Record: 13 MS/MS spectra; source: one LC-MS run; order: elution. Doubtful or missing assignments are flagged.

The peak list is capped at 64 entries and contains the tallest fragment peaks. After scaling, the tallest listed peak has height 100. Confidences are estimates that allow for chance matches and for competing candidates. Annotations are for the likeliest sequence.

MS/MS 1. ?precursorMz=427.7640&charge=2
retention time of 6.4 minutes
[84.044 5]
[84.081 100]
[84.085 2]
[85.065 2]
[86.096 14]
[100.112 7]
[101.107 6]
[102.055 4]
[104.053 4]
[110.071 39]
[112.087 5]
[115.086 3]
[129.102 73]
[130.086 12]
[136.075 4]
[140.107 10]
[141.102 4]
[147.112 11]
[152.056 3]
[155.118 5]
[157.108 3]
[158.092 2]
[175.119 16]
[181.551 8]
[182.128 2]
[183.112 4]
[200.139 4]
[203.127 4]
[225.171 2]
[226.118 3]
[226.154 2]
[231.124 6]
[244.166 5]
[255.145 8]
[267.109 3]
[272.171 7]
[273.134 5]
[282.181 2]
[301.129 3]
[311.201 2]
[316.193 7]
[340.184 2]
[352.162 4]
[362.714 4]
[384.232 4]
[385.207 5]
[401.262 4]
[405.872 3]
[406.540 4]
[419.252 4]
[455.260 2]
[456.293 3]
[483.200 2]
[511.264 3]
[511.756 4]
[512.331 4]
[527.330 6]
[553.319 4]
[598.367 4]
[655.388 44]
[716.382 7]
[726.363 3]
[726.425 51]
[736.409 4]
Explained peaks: 84.081 is immonium K-NH3 | 726.425 is y(7)+ | 655.388 is y(6)+ | 175.119 is y(1)+ | 255.145 is y(2)-NH3+ | 272.171 is y(2)+ | 527.330 is y(4)+ | 101.107 is a(1)+ | 112.087 is immonium R-NH3 | 598.367 is y(5)+ | 419.252 is prec-NH3++ | 183.112 is b(2)-NH3+ | 200.139 is b(2)+ | 456.293 is y(3)+ | 157.108 is y(1)-H2O+ | 158.092 is y(1)-NH3+ | 182.128 is b(2)-H2O+
Shortlist:
- KAGAAK[+56.0262]PR: probable
Protein: Histone H1.3 (H1-3, P16402); Organism: Homo sapiens

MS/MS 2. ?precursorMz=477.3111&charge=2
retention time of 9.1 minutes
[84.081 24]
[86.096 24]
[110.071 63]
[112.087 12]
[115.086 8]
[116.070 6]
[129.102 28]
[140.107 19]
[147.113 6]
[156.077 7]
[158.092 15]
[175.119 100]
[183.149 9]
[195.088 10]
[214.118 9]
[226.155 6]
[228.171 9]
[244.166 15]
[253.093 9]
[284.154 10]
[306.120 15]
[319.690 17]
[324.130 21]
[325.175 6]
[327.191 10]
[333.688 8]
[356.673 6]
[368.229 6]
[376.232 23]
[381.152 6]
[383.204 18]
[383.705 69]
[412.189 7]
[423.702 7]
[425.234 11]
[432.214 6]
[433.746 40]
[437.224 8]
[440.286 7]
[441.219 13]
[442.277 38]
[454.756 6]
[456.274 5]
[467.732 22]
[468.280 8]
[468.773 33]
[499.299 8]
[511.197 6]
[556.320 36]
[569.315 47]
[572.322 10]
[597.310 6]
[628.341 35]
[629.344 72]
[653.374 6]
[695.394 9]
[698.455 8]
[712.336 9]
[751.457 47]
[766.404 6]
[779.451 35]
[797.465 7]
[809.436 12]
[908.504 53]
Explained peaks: 129.102 is y(1)-H2O+ | 84.081 is immonium K-NH3 | 244.166 is y(2)+ | 228.171 is a(2)+ | 698.455 is y(6)+ | 440.286 is b(3)+ | 226.155 is y(2)-H2O+ | 147.113 is y(1)+
Shortlist:
- K[+56.0262]AK[+56.0262]AAKPK: outside chance
- K[+56.0262]AKAAK[+56.0262]PK: outside chance
The site of the modification is ambiguous.

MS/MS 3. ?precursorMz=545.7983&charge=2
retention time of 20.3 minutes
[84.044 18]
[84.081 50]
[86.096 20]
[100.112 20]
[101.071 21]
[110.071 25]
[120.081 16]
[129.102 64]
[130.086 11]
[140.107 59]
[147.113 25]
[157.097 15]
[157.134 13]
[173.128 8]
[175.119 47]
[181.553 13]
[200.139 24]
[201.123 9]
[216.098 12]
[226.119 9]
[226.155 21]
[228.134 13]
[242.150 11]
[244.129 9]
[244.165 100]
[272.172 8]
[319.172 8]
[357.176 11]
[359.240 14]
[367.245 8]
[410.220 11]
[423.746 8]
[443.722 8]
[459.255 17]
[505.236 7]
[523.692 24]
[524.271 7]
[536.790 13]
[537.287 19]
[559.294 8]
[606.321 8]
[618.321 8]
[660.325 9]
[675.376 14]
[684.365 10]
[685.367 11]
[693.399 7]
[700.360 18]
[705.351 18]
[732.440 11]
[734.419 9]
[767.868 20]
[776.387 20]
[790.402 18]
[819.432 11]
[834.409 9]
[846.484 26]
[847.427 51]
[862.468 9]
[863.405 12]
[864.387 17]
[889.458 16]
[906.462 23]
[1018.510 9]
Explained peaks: 244.165 is y(2)+ | 129.102 is y(1)-H2O+ | 847.427 is b(7)+ | 84.081 is immonium K-NH3 | 147.113 is y(1)+ | 906.462 is y(8)+ | 226.155 is y(2)-H2O+ | 537.287 is prec-NH3++ | 700.360 is b(6)+ | 120.081 is immonium F | 157.134 is a(1)+ | 536.790 is prec-H2O++ | 130.086 is y(1)-NH3+ | 357.176 is b(3)+ | 819.432 is a(7)+ | 242.150 is b(2)+ | 734.419 is y(6)+ | 606.321 is y(5)+
Shortlist:
- K[+56.0262]GDKTNFPK: probable
Protein: Peptidyl-prolyl cis-trans isomerase FKBP3 (FKBP3, Q00688); Organism: Homo sapiens

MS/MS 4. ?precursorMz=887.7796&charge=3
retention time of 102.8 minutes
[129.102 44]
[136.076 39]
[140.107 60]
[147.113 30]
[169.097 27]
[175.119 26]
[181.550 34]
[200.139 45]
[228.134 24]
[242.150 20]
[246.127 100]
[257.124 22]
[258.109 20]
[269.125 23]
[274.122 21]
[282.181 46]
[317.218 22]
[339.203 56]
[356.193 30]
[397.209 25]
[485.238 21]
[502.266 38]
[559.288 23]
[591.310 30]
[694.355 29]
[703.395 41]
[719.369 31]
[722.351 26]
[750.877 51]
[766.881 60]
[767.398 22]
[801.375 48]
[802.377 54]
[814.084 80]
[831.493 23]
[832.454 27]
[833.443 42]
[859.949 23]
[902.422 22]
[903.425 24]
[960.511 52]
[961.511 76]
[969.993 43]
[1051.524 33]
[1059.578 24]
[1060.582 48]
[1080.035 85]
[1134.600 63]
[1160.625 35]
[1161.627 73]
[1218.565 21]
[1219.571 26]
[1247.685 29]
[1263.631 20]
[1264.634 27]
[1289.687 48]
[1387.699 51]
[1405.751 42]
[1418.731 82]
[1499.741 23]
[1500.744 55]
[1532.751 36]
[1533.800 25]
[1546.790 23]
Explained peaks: 1080.035 is y(22)++ | 814.084 is y(24)+++ | 1134.600 is y(11)+ | 339.203 is int. GPK[+56.0262] | 129.102 is y(1)-H2O+ | 969.993 is y(20)++ | 1405.751 is y(14)+ | 703.395 is y(7)+ | 136.076 is immonium Y | 502.266 is b(4)+ | 1051.524 is y(21)++ | 147.113 is y(1)+ | 694.355 is a(6)+ | 1247.685 is y(12)+ | 722.351 is b(6)+ | 1533.800 is y(16)+ | 859.949 is y(18)++ | 559.288 is b(5)+ | 831.493 is y(8)+ | 257.124 is int. QGA | 317.218 is y(3)+ | 485.238 is b(4)-NH3+
Shortlist:
- YGPK[+56.0262]GYGYGQGAGTLSTDKGESLGIK picked at isotope +1: uncertain

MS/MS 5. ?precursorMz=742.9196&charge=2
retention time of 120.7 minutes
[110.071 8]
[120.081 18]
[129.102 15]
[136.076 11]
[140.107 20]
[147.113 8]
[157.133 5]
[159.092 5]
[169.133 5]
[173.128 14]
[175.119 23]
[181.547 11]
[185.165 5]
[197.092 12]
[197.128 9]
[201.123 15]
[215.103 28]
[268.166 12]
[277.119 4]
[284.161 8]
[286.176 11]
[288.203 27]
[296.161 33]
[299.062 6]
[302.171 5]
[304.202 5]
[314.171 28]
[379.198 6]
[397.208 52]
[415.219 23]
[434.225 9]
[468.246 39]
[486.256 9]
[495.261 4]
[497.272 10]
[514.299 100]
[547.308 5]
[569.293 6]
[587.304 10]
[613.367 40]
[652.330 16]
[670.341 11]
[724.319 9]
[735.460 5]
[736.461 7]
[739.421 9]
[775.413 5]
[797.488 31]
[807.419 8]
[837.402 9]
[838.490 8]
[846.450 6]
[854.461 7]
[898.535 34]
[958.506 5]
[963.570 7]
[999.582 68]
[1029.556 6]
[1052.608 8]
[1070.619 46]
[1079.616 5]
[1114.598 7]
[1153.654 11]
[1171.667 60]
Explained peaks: 397.208 is b(4)-H2O+ | 1070.619 is y(9)+ | 415.219 is b(4)+ | 129.102 is y(1)-H2O+ | 201.123 is y(2)-NH3+ | 268.166 is b(3)-H2O+ | 286.176 is b(3)+ | 1153.654 is b(10)+ | 197.128 is b(2)-H2O+ | 147.113 is y(1)+ | 1052.608 is y(9)-H2O+
Shortlist:
- TIAEQLAEK[+56.0262]INAK: outside chance

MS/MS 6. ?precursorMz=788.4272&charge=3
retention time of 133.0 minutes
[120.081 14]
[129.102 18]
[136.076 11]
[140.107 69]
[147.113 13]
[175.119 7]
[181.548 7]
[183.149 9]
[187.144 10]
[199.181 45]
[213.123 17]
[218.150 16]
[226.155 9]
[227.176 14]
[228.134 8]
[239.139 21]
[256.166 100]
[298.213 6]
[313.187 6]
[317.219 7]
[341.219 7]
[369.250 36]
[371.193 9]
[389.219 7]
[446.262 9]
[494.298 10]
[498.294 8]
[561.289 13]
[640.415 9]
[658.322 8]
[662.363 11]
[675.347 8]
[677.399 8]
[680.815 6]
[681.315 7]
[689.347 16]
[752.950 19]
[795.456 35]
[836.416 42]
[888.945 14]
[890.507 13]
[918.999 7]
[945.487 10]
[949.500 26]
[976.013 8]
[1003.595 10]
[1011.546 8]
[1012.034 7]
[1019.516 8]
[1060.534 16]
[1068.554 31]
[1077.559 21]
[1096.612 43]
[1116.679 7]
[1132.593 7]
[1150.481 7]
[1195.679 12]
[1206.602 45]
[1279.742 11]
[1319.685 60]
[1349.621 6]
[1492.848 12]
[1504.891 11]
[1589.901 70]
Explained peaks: 199.181 is a(2)+ | 1068.554 is y(18)++ | 752.950 is y(12)++ | 129.102 is y(1)-H2O+ | 218.150 is y(2)+ | 227.176 is b(2)+ | 120.081 is immonium F | 147.113 is y(1)+ | 890.507 is y(7)+ | 1504.891 is y(12)+ | 1279.742 is y(10)+ | 136.076 is immonium Y | 1003.595 is y(8)+ | 677.399 is y(5)+ | 976.013 is y(16)++ | 341.219 is b(3)+ | 1116.679 is y(9)+ | 389.219 is int. PKY
Shortlist:
- IINADSEDPKYIINVK[+56.0262]QFAK picked at isotope +1: probable
Protein: 26S proteasome regulatory subunit 7 (PSMC2, P35998); Organism: Homo sapiens

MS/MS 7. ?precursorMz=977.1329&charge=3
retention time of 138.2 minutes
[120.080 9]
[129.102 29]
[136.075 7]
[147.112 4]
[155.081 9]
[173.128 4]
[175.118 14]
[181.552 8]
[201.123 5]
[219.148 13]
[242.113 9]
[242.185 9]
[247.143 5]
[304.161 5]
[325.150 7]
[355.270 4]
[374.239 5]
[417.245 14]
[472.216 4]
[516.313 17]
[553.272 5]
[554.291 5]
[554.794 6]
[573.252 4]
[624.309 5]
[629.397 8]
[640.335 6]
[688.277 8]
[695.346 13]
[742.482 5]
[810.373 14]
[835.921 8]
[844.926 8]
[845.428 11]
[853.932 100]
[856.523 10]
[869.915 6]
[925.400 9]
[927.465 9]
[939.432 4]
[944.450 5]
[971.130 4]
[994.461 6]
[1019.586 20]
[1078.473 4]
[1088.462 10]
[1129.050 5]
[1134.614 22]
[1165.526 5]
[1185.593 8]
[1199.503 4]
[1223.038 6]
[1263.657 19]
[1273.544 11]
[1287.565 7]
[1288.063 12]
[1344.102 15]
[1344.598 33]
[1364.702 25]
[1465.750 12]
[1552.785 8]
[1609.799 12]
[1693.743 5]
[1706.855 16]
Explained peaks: 1344.598 is y(23)++ M+1 | 1344.102 is y(23)++ | 175.118 is y(1)+ | 810.373 is y(7)+ | 695.346 is y(6)+ | 1288.063 is y(22)++ M+1 | 1273.544 is y(11)+ | 1088.462 is y(9)+ | 242.185 is b(2)+ | 925.400 is y(8)+ | 120.080 is immonium F | 136.075 is immonium Y | 1287.565 is y(22)++ | 1223.038 is y(21)++ | 1693.743 is y(15)+ | 1165.526 is y(20)++ | 624.309 is y(5)+ | 553.272 is y(4)+ | 971.130 is prec-NH3+++ | 355.270 is b(3)+ | 1199.503 is y(10)-NH3+
Shortlist:
- LKLEDFFARN[+0.9840]SYVAGQYDDAASYQR picked at isotope +1: probable
Protein: Glucose-6-phosphate 1-dehydrogenase (G6PD, P11413); Organism: Homo sapiens

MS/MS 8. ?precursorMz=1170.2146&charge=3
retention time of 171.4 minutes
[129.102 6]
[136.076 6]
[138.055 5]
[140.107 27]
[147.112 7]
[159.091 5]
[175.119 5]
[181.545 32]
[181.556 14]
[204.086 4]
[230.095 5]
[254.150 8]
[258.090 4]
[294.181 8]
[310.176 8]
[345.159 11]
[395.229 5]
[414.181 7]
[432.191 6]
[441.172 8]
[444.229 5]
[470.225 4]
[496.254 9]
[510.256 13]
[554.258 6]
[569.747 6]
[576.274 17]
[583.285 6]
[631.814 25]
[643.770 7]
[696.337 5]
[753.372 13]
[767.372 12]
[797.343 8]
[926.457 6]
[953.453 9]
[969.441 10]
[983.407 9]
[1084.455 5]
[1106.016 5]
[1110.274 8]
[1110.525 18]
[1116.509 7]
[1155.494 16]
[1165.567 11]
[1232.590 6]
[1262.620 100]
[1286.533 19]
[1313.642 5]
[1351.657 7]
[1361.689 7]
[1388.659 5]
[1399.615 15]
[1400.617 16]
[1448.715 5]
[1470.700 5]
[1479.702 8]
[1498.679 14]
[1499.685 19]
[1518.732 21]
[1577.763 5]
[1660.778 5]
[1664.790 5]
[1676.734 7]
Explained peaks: 1262.620 is y(10)+ | 631.814 is y(10)++ | 1499.685 is b(14)+ M+1 | 1286.533 is b(12)+ | 1400.617 is b(13)+ M+1 | 1155.494 is b(11)+ | 1399.615 is b(13)+ | 1498.679 is b(14)+ | 753.372 is y(5)+ | 510.256 is int. PPVTD | 1165.567 is y(9)+ | 345.159 is int. C[+57.0215]K[+56.0262] | 969.441 is y(7)+ | 496.254 is y(3)+ | 983.407 is b(9)+ | 294.181 is int. VPP | 310.176 is y(2)+ | 441.172 is b(4)+ | 797.343 is b(7)+ | 1361.689 is y(11)+ | 414.181 is int. C[+57.0215]K[+56.0262]S-H2O | 147.112 is y(1)+ | 643.770 is b(12)++ | 129.102 is y(1)-H2O+ | 136.076 is immonium Y | 583.285 is y(9)++ | 432.191 is int. C[+57.0215]K[+56.0262]S | 554.258 is b(5)+ | 159.091 is immonium W | 395.229 is int. PPVT | 444.229 is int. VC[+57.0215]K[+56.0262] | 696.337 is int. PPVTDW | 1448.715 is y(12)+ | 1577.763 is y(13)+ | 1084.455 is b(10)+ | 1664.790 is y(14)+
Shortlist:
- SSEHINEGETAMLVC[+57.0215]K[+56.0262]SESVPPVTDWAWYK picked at isotope +2: probable
Protein: Basigin (BSG, P35613); Organism: Homo sapiens

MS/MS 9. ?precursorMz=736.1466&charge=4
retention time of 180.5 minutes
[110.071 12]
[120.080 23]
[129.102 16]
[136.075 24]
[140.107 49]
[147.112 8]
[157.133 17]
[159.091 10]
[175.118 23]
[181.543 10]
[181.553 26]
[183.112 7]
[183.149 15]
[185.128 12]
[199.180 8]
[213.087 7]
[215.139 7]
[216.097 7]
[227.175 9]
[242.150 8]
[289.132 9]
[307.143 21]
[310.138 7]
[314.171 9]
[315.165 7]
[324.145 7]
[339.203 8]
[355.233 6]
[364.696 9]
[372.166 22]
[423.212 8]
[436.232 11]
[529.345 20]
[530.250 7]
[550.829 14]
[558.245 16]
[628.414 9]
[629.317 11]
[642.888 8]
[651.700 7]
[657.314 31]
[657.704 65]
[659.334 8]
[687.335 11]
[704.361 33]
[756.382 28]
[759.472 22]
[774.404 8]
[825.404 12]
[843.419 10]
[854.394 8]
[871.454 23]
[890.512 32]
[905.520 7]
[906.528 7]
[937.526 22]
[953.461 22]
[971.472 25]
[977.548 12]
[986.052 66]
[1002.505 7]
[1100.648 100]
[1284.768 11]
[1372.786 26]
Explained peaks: 1100.648 is y(9)+ | 986.052 is y(16)++ | 657.704 is y(16)+++ | 890.512 is y(7)+ | 657.314 is b(5)+ | 756.382 is b(6)+ | 971.472 is b(8)+ | 136.075 is immonium Y | 175.118 is y(1)+ | 953.461 is b(8)-H2O+ | 937.526 is y(15)++ | 759.472 is y(6)+ | 372.166 is b(3)+ | 558.245 is b(4)+ | 550.829 is y(9)++ | 977.548 is y(16)-NH3++ | 825.404 is b(7)-H2O+ | 110.071 is immonium H | 687.335 is int. PPDTYL | 1284.768 is y(10)+ | 629.317 is a(5)+ | 843.419 is b(7)+ | 159.091 is immonium W | 227.175 is int. LL | 642.888 is y(10)++ | 423.212 is int. HWV | 199.180 is int. LL-CO | 774.404 is int. PDTYLK[+56.0262] | 530.250 is a(4)+ | 315.165 is int. VSQ | 216.097 is int. SQ | 213.087 is int. PD | 310.138 is int. PPD | 324.145 is int. HW
Shortlist:
- YAHWVVSQPPDTYLK[+56.0262]PLMTELLKR: probable
Protein: Transportin-1 (TNPO1, Q92973); Organism: Homo sapiens

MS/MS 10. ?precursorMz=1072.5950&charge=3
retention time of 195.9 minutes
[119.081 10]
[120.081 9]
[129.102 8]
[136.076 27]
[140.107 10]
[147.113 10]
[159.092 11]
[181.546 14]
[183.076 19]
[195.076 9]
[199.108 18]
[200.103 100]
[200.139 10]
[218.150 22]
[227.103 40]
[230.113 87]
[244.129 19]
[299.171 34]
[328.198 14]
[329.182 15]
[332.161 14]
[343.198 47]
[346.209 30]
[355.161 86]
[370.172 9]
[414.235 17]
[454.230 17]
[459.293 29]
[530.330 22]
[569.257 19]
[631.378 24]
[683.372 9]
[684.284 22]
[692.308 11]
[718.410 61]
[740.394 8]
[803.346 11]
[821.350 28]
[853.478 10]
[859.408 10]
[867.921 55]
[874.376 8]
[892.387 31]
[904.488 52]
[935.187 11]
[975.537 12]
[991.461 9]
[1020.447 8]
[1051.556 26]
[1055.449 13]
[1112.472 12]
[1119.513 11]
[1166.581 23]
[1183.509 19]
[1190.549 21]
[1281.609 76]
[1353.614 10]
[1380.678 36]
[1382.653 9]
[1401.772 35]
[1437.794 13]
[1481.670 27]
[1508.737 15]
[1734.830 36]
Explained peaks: 230.113 is b(2)+ | 343.198 is b(3)+ | 1401.772 is y(27)++ | 136.076 is immonium Y | 414.235 is b(4)+ | 975.537 is y(18)++
Shortlist:
- TQIAPGSQTVLGIGPGPADLIDKVTGHLK[+56.0262]LY: outside chance
- TQIAPGSQTVLGIGPGPADLIDK[+56.0262]VTGHLKLY: outside chance
The site of the modification is ambiguous.

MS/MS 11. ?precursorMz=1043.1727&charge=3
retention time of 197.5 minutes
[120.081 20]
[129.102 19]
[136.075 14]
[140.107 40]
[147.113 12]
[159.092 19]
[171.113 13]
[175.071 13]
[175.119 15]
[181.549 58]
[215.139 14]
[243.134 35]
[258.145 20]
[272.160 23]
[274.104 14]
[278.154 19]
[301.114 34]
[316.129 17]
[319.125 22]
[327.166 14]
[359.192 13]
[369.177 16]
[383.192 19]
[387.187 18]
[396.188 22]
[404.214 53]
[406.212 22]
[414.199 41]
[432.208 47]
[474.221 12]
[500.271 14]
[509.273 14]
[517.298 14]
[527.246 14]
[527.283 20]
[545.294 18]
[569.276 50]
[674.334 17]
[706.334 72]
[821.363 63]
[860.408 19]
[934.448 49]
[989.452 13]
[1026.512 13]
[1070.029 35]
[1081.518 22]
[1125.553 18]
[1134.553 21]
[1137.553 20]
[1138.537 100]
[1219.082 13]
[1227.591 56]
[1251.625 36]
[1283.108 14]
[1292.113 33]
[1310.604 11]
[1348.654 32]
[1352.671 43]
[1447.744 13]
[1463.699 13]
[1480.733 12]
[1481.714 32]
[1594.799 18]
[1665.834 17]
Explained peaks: 706.334 is y(5)+ | 1227.591 is y(20)++ | 404.214 is a(5)+ | 569.276 is y(4)+ | 432.208 is b(5)+ | 414.199 is b(5)-H2O+ | 243.134 is int. LE | 1070.029 is y(18)++ | 301.114 is b(4)-H2O+ | 1292.113 is y(21)++ | 1348.654 is y(22)++ | 272.160 is int. TLG | 319.125 is b(4)+ | 406.212 is y(3)+ | 1134.553 is y(19)++ | 258.145 is int. SGL | 120.081 is immonium F | 1137.553 is y(9)+ | 527.283 is b(6)-H2O+ | 860.408 is b(8)+ | 278.154 is y(2)+ | 129.102 is y(1)-H2O+ | 159.092 is immonium W | 545.294 is b(6)+ | 1125.553 is y(19)-H2O++ | 674.334 is b(7)+ | 316.129 is int. EW | 215.139 is int. TL | 517.298 is a(6)+ | 1283.108 is y(21)-H2O++ | 136.075 is immonium Y | 171.113 is int. GL | 1026.512 is y(17)++ | 989.452 is b(9)+ | 1219.082 is y(20)-NH3++ | 1463.699 is y(12)-NH3+ | 175.071 is b(2)+ | 147.113 is y(1)+ | 1480.733 is y(12)+
Shortlist:
- SSSGLLEWESKSD[+57.0215]ALETLGFLNHYQMK: uncertain
- SSSGLLEWESK[+57.0215]SDALETLGFLNHYQMK: outside chance
The site of the modification is ambiguous.

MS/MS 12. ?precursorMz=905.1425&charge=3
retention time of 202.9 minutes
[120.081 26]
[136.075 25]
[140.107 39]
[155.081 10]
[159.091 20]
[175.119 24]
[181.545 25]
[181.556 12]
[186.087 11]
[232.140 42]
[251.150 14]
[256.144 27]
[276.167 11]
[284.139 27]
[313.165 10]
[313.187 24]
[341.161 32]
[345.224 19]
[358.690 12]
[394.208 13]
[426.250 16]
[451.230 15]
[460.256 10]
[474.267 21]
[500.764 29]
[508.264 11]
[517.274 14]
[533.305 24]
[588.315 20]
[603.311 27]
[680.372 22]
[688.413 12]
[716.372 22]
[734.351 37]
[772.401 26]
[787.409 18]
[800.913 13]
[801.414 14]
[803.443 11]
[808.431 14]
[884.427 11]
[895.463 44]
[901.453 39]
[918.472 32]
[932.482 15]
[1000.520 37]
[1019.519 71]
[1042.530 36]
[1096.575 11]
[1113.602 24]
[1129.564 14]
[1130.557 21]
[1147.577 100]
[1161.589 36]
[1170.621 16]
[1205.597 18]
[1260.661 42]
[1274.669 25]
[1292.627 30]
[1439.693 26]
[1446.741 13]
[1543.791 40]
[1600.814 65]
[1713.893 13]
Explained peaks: 1147.577 is y(9)+ | 1019.519 is y(8)+ | 1600.814 is y(13)+ | 232.140 is y(2)+ | 1260.661 is y(10)+ | 1543.791 is y(12)+ | 901.453 is b(8)+ | 734.351 is y(6)+ | 1000.520 is b(9)+ | 918.472 is y(7)+ | 341.161 is int. GPW | 500.764 is b(9)++ | 603.311 is y(5)+ | 256.144 is int. PW-CO | 284.139 is int. PW | 120.081 is immonium F | 772.401 is y(12)++ | 175.119 is y(1)+ | 1113.602 is b(10)+ | 313.187 is b(2)+ | 716.372 is b(6)+ | 474.267 is y(4)+ | 1130.557 is y(9)-NH3+ | 588.315 is b(5)+ | 159.091 is immonium W | 345.224 is y(3)+ | 787.409 is b(7)+ | 1170.621 is b(11)+ | 451.230 is b(8)++ | 801.414 is y(13)++ M+1 | 517.274 is b(4)+ | 1129.564 is y(9)-H2O+ | 394.208 is b(7)++ | 800.913 is y(13)++ | 1713.893 is y(14)+ | 1446.741 is y(11)+ | 358.690 is b(6)++ | 186.087 is int. AN | 884.427 is b(8)-NH3+ | 1096.575 is b(10)-NH3+ | 155.081 is int. GP | 460.256 is b(3)+
Shortlist:
- [+56.0262]-KQFGAQANVIGPWIQTK[+56.0262]MEEIGR: favoured
- K[+56.0262]QFGAQANVIGPWIQTK[+56.0262]MEEIGR: outside chance
The site of the modification is ambiguous.
Protein: Alpha-actinin-1 (ACTN1, P12814); Organism: Homo sapiens

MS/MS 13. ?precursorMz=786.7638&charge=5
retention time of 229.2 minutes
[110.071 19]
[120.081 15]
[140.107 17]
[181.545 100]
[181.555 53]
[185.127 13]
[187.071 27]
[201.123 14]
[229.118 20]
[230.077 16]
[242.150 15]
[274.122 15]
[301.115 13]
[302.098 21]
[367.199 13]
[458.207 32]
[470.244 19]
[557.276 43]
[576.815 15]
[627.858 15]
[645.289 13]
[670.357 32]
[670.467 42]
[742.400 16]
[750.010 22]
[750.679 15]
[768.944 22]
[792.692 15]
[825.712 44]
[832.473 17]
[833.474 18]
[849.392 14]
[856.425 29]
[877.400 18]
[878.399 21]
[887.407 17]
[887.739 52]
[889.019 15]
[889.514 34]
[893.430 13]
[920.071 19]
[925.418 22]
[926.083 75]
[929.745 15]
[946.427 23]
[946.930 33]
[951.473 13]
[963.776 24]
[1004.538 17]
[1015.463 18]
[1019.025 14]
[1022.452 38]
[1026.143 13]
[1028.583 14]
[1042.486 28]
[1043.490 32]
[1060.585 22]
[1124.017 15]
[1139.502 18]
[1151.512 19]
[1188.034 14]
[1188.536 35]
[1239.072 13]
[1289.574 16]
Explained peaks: 887.739 is y(23)+++ M+1 | 825.712 is y(21)+++ | 557.276 is b(5)+ | 1022.452 is y(9)+ | 1188.536 is y(20)++ | 946.930 is y(16)++ M+1 | 670.357 is b(6)+ | 1043.490 is b(10)+ M+1 | 458.207 is b(4)+ | 856.425 is b(8)+ | 1042.486 is b(10)+ | 946.427 is y(16)++ | 302.098 is int. DAD | 110.071 is immonium H | 470.244 is int. PC[+57.0215]IV | 1151.512 is y(10)+ | 887.407 is y(23)+++ | 120.081 is immonium F | 792.692 is y(20)+++ | 1124.017 is y(19)++ | 849.392 is y(14)++ | 301.115 is int. DNA
Shortlist:
- SPC[+57.0215]IVLADADLDNAVEFAHHGVFYHQ[+0.9840]GQC[+57.0215]C[+57.0215]IAASR: favoured
- SPC[+57.0215]IVLADADLDNAVEFAHHGVFYHQGQC[+57.0215]C[+57.0215]IAASR picked at isotope +1: outside chance
The extra dalton could be deamidation or an isotope peak.
Protein: Aldehyde dehydrogenase 1A1 (ALDH1A1, P00352); Organism: Homo sapiens

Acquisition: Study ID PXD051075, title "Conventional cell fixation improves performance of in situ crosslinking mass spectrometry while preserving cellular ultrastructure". The study's record names Escherichia coli and Homo sapiens. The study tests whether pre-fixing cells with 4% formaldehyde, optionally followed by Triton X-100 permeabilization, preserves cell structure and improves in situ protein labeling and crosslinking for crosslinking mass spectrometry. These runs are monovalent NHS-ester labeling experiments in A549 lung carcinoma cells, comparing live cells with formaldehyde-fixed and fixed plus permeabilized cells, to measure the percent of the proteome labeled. Recorded for this sample: strain: A549; material: cells; treatment: no fixation; dose: 1 mM labeling reagent; time: 30 min labeling; medium: Ham's F-12K with 10% FBS. The protease used was trypsin. Spectra were recorded on Orbitrap Eclipse using HCD fragmentation.